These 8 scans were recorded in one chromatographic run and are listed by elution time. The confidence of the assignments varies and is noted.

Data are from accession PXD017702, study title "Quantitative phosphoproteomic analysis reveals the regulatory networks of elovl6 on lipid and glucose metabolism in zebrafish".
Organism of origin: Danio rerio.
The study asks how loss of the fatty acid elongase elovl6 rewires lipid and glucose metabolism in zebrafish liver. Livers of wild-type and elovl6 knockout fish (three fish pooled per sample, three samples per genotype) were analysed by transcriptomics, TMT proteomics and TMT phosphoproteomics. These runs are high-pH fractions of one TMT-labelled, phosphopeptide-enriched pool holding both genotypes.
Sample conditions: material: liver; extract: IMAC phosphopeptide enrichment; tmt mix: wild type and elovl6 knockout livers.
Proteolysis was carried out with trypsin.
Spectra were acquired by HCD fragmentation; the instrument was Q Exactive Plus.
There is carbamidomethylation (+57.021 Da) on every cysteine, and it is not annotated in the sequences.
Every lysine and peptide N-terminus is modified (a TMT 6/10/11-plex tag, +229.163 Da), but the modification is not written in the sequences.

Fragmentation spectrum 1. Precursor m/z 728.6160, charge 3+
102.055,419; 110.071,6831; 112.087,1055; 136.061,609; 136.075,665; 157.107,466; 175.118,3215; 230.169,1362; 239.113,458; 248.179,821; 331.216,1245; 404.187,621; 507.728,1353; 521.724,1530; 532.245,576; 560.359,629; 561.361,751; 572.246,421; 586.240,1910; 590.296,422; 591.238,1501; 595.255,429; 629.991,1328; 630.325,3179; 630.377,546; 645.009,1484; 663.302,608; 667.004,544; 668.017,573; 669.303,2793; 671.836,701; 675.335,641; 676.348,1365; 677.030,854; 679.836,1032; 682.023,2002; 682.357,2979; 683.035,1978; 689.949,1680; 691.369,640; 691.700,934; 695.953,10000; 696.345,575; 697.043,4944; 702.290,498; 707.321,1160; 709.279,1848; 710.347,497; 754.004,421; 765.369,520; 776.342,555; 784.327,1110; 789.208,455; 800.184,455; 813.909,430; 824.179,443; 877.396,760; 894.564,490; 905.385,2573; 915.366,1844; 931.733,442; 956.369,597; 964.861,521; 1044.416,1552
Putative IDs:
- TCTDS(+79.97)EHEMDHQNDR, 0.95
PTMs: phosphorylation on S5 | Precursor error: +0.6 ppm | Bond coverage: 10 of 14 | Taxon: Danio rerio
Fragment ions: E immonium at 102.055, H immonium at 110.071, R-NH3 immonium at 112.087, y1-H2O+ at 157.107, y1+ at 175.118, tag ion at 230.169, b1+ at 331.216, y3+ at 404.187, b7-H3PO4++ at 521.724, y4+ at 532.245, b8-H3PO4++ at 586.240, y9++ at 591.238, y5+ at 669.303, prec-H3PO4+++ at 695.953, b4+ at 707.321, b10-H3PO4++ at 709.279, b5-H3PO4+ at 776.342, y6+ at 784.327, b6-H3PO4+ at 905.385, y7+ at 915.366, b14-H3PO4++ at 956.369, y8+ at 1044.416

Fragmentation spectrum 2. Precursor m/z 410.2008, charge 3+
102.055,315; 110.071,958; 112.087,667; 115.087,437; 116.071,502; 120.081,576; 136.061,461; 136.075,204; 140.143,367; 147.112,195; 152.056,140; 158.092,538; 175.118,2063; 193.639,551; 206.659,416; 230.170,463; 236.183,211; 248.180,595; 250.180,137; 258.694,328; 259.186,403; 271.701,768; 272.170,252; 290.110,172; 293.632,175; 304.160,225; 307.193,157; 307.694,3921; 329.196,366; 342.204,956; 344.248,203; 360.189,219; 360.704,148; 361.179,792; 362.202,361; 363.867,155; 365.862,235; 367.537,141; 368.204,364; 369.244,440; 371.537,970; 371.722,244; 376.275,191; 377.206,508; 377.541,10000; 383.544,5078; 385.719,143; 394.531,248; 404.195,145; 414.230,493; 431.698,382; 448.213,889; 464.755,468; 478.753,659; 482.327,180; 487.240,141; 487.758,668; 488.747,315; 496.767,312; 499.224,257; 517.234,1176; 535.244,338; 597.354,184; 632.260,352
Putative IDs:
- RLDS(+79.97)SGER, 0.98
PTMs: phosphorylation on S4 | Precursor error: -0.5 ppm | Bond coverage: 7 of 7 | Taxon: Danio rerio
Fragment ions: E immonium at 102.055, R-NH3 immonium at 112.087, y1-NH3+ at 158.092, y1+ at 175.118, b1++ at 193.639, tag ion at 230.170, b2++ at 250.180, y2+ at 304.160, b3++ at 307.694, b4-H3PO4++ at 342.204, y3+ at 361.179, prec-H3PO4+++ at 377.541, b5-H3PO4++ at 385.719, prec-H2O+++ at 404.195, b6-H3PO4++ at 414.230, y4+ at 448.213, b7-H3PO4++ at 478.753, b2-NH3+ at 482.327, y5-H3PO4+ at 517.234, b3-NH3+ at 597.354, y6-H3PO4+ at 632.260

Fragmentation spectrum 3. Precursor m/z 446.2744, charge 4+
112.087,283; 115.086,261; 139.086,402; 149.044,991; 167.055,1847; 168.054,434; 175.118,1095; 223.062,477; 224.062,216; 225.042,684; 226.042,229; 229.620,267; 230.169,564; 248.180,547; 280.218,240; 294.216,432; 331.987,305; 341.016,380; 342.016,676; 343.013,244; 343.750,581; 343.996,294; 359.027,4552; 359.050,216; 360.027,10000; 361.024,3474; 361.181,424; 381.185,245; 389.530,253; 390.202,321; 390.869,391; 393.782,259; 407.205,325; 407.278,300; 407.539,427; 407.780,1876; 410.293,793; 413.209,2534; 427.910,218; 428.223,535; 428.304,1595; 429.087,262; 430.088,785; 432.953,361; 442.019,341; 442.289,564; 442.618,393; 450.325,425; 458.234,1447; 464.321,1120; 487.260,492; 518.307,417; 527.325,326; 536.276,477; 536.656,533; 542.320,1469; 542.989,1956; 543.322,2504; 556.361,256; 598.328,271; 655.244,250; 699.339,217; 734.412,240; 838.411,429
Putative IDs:
- KVQIPSGRPGER, 0.99
PTMs: only the fixed ones | Precursor error: +0.4 ppm | Bond coverage: 8 of 11 | Taxon: Danio rerio
Fragment ions: R-NH3 immonium at 112.087, y1+ at 175.118, y4++ at 229.620, tag ion at 230.169, b1++ at 294.216, b2++ at 343.750, y3+ at 361.181, b3++ at 407.780, y8++ at 428.223, prec-NH3++++ at 442.019, b8+++ at 442.289, y4+ at 458.234, b4++ at 464.321, b11+++ at 536.656, b6++ at 556.361, y11++ at 598.328, y8-NH3+ at 838.411

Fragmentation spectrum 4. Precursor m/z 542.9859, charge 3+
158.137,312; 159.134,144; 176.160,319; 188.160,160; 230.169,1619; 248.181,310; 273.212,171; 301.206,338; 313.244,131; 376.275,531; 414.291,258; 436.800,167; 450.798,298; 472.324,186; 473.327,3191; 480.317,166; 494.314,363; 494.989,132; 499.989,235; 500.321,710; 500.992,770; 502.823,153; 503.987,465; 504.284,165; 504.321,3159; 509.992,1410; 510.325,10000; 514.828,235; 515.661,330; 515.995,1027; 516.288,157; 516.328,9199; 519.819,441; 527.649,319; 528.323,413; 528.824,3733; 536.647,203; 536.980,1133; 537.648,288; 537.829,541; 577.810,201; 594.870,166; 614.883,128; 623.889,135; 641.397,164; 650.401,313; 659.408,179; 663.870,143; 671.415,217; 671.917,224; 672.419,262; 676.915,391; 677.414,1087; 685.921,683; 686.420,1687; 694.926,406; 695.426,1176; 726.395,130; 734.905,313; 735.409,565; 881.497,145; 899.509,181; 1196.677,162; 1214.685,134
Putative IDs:
- ALEKSS(+79.97)PK, 0.95
PTMs: phosphorylation on S6 | Precursor error: -0.2 ppm | Bond coverage: 6 of 7 | Taxon: Danio rerio
Fragment ions: tag ion at 230.169, a1+ at 273.212, b1+ at 301.206, y1+ at 376.275, b2+ at 414.291, b4++ at 450.798, y2+ at 473.327, b5++ at 494.314, prec-H3PO4+++ at 510.325, b6-H3PO4++ at 528.824, prec-H2O+++ at 536.980, b6++ at 577.810, y7-H3PO4++ at 614.883, y7++ at 663.870

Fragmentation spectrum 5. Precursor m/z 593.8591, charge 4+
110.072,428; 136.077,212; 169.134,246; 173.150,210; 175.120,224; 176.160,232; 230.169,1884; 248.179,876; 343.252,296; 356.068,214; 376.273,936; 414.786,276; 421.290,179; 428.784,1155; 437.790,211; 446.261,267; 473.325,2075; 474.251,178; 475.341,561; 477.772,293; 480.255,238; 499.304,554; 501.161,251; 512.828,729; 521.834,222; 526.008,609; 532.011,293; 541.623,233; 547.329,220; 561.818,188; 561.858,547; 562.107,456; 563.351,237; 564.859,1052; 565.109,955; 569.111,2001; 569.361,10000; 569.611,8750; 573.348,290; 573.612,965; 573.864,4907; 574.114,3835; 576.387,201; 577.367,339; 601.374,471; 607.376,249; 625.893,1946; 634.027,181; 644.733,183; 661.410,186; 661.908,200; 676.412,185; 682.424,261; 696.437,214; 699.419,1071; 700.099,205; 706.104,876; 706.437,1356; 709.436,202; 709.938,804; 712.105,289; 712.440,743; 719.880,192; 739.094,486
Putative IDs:
- LS(+79.97)SKPAPPKPEPK, 0.70
- LSS(+79.97)KPAPPKPEPK, 0.30
Taxon: Danio rerio
Fragment ions (top candidate): tag ion at 230.169, b1+ at 343.252, y1+ at 376.273, b4-H3PO4++ at 428.784, y2+ at 473.325, b4++ at 477.772, b3-H3PO4+ at 499.304, b6-H3PO4++ at 512.828, b6++ at 561.818, prec-H3PO4++++ at 569.361, prec-H3PO4++++ isotope at 569.611, y6++ at 577.367, y7++ at 625.893, b11+++ at 634.027, y8++ at 661.410, y8++ isotope at 661.908, y4+ at 699.419, y9++ at 709.938

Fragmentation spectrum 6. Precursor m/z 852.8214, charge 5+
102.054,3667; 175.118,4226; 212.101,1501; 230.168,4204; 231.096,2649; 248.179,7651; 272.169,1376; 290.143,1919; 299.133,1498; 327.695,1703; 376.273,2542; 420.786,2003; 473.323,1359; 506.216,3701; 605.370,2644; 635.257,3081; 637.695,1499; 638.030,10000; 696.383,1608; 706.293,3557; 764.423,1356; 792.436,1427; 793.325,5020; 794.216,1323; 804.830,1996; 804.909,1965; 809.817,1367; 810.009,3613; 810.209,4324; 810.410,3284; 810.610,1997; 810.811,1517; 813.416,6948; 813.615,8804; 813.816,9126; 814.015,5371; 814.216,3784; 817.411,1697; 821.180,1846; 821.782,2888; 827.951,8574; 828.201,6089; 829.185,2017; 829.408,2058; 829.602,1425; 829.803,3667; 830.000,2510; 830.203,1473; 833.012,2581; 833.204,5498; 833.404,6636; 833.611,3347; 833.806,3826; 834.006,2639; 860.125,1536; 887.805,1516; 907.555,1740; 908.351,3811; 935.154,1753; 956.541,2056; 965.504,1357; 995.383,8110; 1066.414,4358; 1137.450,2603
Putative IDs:
- KLS(+79.97)APLQDYKPPANTANTSGATEAASDSAESEDR, 0.90
PTMs: phosphorylation on S3 | Precursor error: -3.1 ppm | Bond coverage: 14 of 33 | Taxon: Danio rerio
Fragment ions: E immonium at 102.054, y1+ at 175.118, tag ion at 230.168, y2+ at 290.143, b4-H3PO4++ at 420.786, y4+ at 506.216, y5+ at 635.257, b10+++ at 638.030, b8++ at 696.383, y6+ at 706.293, b14+++ at 764.423, y7+ at 793.325, b16+++ at 821.782, b10-H3PO4++ at 907.555, y8+ at 908.351, b10++ at 956.541, y9+ at 995.383, y10+ at 1066.414, y11+ at 1137.450

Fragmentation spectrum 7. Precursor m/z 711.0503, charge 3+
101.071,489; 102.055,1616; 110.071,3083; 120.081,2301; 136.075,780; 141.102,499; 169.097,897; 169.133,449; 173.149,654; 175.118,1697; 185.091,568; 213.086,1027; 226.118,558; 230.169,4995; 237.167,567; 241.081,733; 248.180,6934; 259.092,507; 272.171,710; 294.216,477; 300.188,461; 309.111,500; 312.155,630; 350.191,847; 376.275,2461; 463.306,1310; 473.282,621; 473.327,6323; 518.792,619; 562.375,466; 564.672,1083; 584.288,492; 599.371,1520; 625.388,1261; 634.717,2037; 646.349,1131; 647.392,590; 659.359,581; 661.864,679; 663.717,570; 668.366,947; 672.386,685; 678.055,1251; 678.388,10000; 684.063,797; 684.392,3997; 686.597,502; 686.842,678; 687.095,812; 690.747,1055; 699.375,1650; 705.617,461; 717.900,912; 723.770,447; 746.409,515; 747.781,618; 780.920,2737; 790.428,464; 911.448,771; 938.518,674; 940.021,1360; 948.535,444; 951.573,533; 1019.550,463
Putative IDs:
- TARPFFSPTTVGS(+79.97)PK, 0.90
PTMs: phosphorylation on S13 | Precursor error: +0.5 ppm | Bond coverage: 6 of 14 | Taxon: Danio rerio
Fragment ions: F immonium at 120.081, tag ion at 230.169, y2++ at 237.167, y4-H3PO4++ at 300.188, y3-NH3++ at 312.155, y1+ at 376.275, y2+ at 473.327, b7++ at 518.792, y4-H3PO4+ at 599.371, b10-H2O++ at 659.359, b10++ at 668.366, prec-H3PO4+++ at 678.388, b11++ at 717.900, b12++ at 746.409, b13-H3PO4++ at 780.920, b7-NH3+ at 1019.550

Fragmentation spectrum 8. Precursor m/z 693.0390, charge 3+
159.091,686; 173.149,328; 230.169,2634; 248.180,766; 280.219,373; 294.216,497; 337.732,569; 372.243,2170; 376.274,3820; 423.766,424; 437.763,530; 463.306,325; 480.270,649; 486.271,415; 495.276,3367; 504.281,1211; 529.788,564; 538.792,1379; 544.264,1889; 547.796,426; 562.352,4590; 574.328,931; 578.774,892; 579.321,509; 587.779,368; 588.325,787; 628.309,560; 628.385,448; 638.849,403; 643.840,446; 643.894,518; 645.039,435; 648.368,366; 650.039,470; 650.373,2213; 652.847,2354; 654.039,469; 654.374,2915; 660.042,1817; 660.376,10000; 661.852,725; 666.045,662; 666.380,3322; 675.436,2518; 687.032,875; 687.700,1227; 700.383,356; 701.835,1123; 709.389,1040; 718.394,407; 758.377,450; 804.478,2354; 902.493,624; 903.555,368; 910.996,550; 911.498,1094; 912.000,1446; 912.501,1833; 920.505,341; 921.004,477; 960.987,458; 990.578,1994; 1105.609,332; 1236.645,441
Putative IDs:
- KSS(+79.97)MDSVELWK, 0.95
PTMs: phosphorylation on S3 | Precursor error: +0.8 ppm | Bond coverage: 10 of 10 | Taxon: Danio rerio
Fragment ions: W immonium at 159.091, tag ion at 230.169, b1++ at 294.216, b2++ at 337.732, b3-H3PO4++ at 372.243, y1+ at 376.274, b4-H3PO4++ at 437.763, b5-H3PO4++ at 495.276, b6-H3PO4++ at 538.792, b5++ at 544.264, y2+ at 562.352, b6-H2O++ at 578.774, b6++ at 587.779, b7-H3PO4++ at 588.325, b7-H2O++ at 628.309, b8-H3PO4++ at 652.847, prec-H3PO4+++ at 660.376, y3+ at 675.436, prec-H2O+++ at 687.032, b8++ at 701.835, b9-H3PO4++ at 709.389, b9++ at 758.377, y4+ at 804.478, y6+ at 990.578, y7+ at 1105.609, y8+ at 1236.645